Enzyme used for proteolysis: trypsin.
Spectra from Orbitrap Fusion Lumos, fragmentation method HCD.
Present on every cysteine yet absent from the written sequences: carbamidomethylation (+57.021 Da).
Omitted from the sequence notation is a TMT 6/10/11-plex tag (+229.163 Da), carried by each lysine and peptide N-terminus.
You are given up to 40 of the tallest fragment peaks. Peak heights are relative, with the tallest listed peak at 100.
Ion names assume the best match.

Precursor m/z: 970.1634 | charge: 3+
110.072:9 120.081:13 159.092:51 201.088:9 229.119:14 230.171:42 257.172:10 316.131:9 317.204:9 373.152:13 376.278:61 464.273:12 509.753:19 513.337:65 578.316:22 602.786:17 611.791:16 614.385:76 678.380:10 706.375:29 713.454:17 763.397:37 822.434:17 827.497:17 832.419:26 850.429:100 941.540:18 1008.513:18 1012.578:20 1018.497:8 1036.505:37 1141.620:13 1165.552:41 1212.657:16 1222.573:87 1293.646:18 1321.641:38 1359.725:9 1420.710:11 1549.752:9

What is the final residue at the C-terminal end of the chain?
K, that is, lysine.

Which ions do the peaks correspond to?
376.28 (y1 +K) | 513.34 (y2 +H) | 257.17 (y2++) | 614.39 (y3 +T) | 713.45 (y4 +V) | 827.50 (y5 +N) | 941.54 (y6 +N) | 1012.58 (y7 +A) | 1141.62 (y8 +E) | 1212.66 (y9 +A) | 1359.73 (y10 +F) | 317.20 (b1 +S) | 464.27 (b2 +F) | 578.32 (b3 +N) | 706.38 (b4 +Q) | 763.40 (b5 +G) | 850.43 (b6 +S) | 1036.51 (b7 +W) | 1165.55 (b8 +E) | 1222.57 (b9 +G) | 1321.64 (b10 +V) | 1420.71 (b11 +V) | 1549.75 (b12 +E) | 832.42 (b6-H2O) | 1018.50 (b7-H2O) | 678.38 (a4) | 822.43 (a6) | 1008.51 (a7) | 1293.65 (a10) | 201.09 (int(AE)) | 229.12 (int(VE)) | 316.13 (int(WE)) | 373.15 (int(WEG)) | 110.07 (immonium H) | 120.08 (immonium F) | 159.09 (immonium W) | 230.17 (tag ion)

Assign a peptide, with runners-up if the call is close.
SFNQGSWEGVVEFAEANNVTHK (very high, 99%)